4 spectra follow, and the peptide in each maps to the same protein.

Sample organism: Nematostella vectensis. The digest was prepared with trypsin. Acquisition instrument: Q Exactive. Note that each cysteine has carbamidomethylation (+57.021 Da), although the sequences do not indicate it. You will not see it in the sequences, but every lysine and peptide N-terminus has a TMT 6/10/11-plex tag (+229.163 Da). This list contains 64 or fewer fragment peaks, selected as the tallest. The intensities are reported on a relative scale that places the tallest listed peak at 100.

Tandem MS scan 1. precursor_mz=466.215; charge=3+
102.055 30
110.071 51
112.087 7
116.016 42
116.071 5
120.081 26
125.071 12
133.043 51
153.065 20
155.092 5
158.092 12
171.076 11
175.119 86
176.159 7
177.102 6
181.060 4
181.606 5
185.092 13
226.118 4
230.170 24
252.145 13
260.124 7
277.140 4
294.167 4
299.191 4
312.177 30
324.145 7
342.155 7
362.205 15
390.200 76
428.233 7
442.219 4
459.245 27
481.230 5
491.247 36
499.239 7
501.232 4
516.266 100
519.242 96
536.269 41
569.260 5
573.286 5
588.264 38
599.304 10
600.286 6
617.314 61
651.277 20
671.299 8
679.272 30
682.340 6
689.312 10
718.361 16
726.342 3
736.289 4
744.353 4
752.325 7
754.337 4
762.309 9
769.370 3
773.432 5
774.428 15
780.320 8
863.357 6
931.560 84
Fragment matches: y1 +R at 175.12, y2 +H at 312.18, y3 +F at 459.25, y4 +G at 516.27, y5 +T at 617.31, y6 +T at 718.36, b1 +C at 390.20, b2 +E at 519.24, b3 +C at 679.27, b4 +T at 780.32, y1-17 at 158.09, y2-18 at 294.17, y3-17 at 442.22, y4-17 at 499.24, y5-18 at 599.30, y5-17 at 600.29, b2-18 at 501.23, b4-18 at 762.31, b5-18 at 863.36, a1 at 362.21, a2 at 491.25, a3 at 651.28, a4 at 752.33, internal TTG at 260.12, internal GFH at 342.16, imm(E) at 102.06, imm(H) at 110.07, imm(R-17) at 112.09, imm(F) at 120.08, imm(C(cam)) at 133.04, tag ion at 230.17
Plausible peptides:
1) CECTTGFHR - 0.99

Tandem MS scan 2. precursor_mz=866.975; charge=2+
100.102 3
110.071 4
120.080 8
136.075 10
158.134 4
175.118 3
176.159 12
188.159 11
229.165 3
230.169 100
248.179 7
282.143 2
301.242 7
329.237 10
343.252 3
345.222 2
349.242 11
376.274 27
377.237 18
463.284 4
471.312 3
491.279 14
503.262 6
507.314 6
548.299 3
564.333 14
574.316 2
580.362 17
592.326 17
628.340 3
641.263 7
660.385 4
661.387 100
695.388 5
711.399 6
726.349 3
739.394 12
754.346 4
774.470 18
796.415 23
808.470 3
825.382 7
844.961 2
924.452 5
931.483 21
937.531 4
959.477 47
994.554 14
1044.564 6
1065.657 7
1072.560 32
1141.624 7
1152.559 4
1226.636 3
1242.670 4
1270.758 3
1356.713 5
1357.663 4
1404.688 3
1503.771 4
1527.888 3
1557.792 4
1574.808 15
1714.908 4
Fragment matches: y1 +K at 376.27, y2 +M at 507.31, y3 +G at 564.33, y4 +P at 661.39, y5 +L at 774.47, y6 +Y at 937.53, y7 +G at 994.55, y8 +F at 1141.62, y9 +T at 1242.67, y10 +N at 1356.71, b1 +F at 377.24, b2 +N at 491.28, b3 +T at 592.33, b4 +F at 739.39, b5 +G at 796.42, b6 +Y at 959.48, b7 +L at 1072.56, b9 +PG at 1226.64, b10 +M at 1357.66, b3-18 at 574.32, a1 at 349.24, a2 at 463.28, a4 at 711.40, a6 at 931.48, a7 at 1044.56, imm(F) at 120.08, imm(Y) at 136.08, tag ion at 230.17
Plausible peptides:
1) FNTFGYLPGMK - 0.99

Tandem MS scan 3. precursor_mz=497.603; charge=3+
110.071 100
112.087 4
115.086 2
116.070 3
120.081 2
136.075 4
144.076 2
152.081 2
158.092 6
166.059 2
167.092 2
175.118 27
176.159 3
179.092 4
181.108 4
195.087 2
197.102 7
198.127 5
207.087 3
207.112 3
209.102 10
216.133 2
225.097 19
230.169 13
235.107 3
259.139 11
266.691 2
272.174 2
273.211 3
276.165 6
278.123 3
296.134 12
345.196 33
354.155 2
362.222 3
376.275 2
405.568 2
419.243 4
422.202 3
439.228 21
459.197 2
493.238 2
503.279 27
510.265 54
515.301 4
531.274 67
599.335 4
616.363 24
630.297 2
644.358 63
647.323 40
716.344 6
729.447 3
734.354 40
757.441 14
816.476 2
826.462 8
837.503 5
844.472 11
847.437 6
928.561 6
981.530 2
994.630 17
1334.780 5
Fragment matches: y1 +R at 175.12, y2 +T at 276.17, y3 +Y at 439.23, y4 +A at 510.27, y5 +H at 647.32, y6 +S at 734.35, y7 +I at 847.44, b1 +D at 345.20, b2 +W at 531.27, b3 +L at 644.36, b4 +I at 757.44, b5 +S at 844.47, b6 +H at 981.53, y1-17 at 158.09, y2-17 at 259.14, y3-17 at 422.20, y4-17 at 493.24, y5-17 at 630.30, y6-18 at 716.34, b5-18 at 826.46, a2 at 503.28, a3 at 616.36, a4 at 729.45, a5 at 816.48, internal HA-28 at 181.11, internal SH-28 at 197.10, internal SH-18 at 207.09, internal AY-28 at 207.11, internal HA at 209.10, internal SH at 225.10, internal AY at 235.11, internal SHA-18 at 278.12, internal SHA at 296.13, internal SHAY at 459.20, imm(H) at 110.07, imm(R-17) at 112.09, imm(Y) at 136.08, tag ion at 230.17
Plausible peptides:
1) DWLISHAYTR - 0.99

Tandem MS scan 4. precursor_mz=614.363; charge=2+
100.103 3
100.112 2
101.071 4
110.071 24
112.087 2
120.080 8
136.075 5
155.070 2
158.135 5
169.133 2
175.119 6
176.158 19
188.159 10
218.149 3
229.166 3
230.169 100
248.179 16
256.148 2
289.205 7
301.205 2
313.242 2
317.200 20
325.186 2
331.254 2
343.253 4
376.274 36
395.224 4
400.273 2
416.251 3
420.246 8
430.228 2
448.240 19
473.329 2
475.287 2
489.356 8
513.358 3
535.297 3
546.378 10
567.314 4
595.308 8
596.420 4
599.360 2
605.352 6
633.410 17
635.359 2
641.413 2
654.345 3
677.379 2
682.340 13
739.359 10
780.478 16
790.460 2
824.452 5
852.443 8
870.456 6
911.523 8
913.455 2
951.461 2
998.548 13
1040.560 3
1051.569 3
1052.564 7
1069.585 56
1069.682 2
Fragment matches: y1 +K at 376.27, y2 +L at 489.36, y3 +G at 546.38, y4 +S at 633.41, y5 +F at 780.48, y6 +M at 911.52, b1 +S at 317.20, b2 +M at 448.24, b3 +F at 595.31, b4 +S at 682.34, b5 +G at 739.36, b6 +L at 852.44, b2-18 at 430.23, a1 at 289.21, a2 at 420.25, a3 at 567.31, a4 at 654.35, a6 at 824.45, p-18^2 at 605.35, imm(F) at 120.08, tag ion at 230.17
Plausible peptides:
1) SMFSGLK - 0.99

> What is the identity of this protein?
Ig-like domain-containing protein (NEMVEDRAFT_v1g247910, A7SXA1).

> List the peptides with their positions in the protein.
FNTFGYLPGMK (112-122), SMFSGLK (185-191), DWLISHAYTR (302-311), CECTTGFHR (555-563).

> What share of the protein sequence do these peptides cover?
37 of 841 amino acid residues (4%).